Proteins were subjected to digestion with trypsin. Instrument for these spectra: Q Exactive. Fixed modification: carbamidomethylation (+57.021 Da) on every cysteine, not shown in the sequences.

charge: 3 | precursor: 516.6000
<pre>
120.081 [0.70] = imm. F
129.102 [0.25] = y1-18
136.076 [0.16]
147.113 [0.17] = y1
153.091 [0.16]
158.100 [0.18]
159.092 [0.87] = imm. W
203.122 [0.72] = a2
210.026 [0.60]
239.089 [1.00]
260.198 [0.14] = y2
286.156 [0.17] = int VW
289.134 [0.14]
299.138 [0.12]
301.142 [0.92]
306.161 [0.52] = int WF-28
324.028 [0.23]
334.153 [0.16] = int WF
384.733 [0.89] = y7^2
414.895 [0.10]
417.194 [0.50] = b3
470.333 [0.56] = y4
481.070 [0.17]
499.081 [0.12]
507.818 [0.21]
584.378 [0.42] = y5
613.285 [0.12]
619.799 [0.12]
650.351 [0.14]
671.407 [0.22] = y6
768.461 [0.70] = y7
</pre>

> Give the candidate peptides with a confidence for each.
MVWFESPSNPLLK
Confidence: almost certain